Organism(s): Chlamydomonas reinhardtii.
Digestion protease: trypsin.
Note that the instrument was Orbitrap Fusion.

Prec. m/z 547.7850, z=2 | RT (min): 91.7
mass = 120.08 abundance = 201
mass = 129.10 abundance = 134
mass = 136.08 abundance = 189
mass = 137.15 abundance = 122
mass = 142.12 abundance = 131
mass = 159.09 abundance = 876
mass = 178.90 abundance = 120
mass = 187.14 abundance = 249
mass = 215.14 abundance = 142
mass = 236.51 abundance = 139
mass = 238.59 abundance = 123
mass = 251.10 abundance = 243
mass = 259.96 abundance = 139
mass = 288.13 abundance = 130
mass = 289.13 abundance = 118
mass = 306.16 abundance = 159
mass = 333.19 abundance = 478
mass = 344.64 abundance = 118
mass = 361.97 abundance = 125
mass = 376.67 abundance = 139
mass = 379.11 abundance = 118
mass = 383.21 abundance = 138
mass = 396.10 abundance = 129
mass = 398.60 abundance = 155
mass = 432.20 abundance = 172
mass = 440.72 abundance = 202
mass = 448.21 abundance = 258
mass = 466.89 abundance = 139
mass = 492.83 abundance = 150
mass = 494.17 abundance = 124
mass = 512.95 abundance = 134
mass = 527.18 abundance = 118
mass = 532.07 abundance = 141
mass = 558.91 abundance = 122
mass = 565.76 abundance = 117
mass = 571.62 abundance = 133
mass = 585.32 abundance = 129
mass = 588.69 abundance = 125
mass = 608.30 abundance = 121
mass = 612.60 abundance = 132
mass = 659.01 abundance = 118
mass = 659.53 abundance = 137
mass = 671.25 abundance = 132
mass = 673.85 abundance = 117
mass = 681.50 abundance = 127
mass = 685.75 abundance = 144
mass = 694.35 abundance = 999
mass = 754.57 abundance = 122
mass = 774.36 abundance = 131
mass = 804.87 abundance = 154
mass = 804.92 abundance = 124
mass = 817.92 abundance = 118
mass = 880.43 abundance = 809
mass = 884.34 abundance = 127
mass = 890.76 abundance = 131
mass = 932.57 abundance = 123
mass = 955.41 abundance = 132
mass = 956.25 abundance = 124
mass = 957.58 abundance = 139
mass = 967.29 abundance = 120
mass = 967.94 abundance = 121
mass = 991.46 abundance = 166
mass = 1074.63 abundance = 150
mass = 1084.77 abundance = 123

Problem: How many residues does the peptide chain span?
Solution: 9 residues.

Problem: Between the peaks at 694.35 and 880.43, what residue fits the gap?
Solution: For a gap of 186.08, the match is tryptophan (W), with residue mass 186.08.

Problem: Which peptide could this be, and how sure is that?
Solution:
#1 LTWFVDTGR - 99%

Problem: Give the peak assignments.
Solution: y6 at 694.35; Imm-W at 159.09; y7 at 880.43; y3 at 333.19; y4 at 448.21; a2 at 187.14; y7²⁺ at 440.72; Imm-F at 120.08; y7-NH3²⁺ at 432.20; b2 at 215.14; b3-H2O at 383.21

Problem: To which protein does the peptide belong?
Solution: glutamate--tRNA ligase (CHLRE_11g467547v5, A8JF35), residues 480 to 488.

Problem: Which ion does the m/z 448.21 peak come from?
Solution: Ion y4 is the peak at m/z 448.21: the last 4 residues (DTGR), charge 1+.

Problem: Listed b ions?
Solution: b2.

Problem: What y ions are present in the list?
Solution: y3, y4, y6 and y7.